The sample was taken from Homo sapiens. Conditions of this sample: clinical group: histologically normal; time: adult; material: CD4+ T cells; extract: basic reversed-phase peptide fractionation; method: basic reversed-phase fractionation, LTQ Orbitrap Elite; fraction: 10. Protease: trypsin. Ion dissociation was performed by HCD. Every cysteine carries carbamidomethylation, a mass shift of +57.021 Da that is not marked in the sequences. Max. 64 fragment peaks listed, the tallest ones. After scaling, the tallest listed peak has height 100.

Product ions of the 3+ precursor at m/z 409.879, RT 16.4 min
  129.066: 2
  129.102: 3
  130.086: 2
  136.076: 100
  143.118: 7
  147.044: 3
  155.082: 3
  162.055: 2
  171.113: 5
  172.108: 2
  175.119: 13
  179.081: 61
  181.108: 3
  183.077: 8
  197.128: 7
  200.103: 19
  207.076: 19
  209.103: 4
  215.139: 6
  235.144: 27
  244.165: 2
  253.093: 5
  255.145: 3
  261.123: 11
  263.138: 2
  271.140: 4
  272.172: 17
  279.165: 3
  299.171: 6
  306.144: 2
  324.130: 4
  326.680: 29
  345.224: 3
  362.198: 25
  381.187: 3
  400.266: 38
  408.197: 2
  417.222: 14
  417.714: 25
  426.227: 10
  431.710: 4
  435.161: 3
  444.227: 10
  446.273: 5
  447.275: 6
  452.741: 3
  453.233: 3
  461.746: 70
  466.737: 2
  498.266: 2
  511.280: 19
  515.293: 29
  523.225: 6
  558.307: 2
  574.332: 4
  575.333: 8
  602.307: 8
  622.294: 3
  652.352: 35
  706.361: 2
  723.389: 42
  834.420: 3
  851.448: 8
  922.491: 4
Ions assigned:
y1 +R: 175.12
y2 +P: 272.17
y3 +K: 400.27
y4 +D: 515.29
y5 +H: 652.35
y5^2: 326.68
y6 +A: 723.39
y6^2: 362.20
y7 +Q: 851.45
y7^2: 426.23
y8 +A: 922.49
y8^2: 461.75
y9^2 +V: 511.28
b1 +(carb)-Y: 207.08
b2 +V: 306.14
y2-17: 255.15
y4-17: 498.27
y6-17: 706.36
y7-17: 834.42
y7-18^2: 417.22
y7-17^2: 417.71
y8-18^2: 452.74
y8-17^2: 453.23
a1: 179.08
int. VA-28: 143.12
int. VA: 171.11
int. AQ-28: 172.11
int. AH-28: 181.11
int. AQ: 200.10
int. AH: 209.10
int. HD: 253.09
int. AQA: 271.14
int. VAQ: 299.17
int. AHD: 324.13
int. HDK: 381.19
int. AQAH: 408.20
Imm-Y: 136.08
Putative peptide: (carb)-YVAQAHDKPR
ID confidence: high, 99%
Modified residues: carbamylation on the N-terminus | Bonds covered: 9 of 9 | Protein: Heat shock protein 75 kDa, mitochondrial (TRAP1, Q12931) | Protein positions: 317-326 | Organism: Homo sapiens | Observed mass: 1226.615 Da | Order taken from the database: none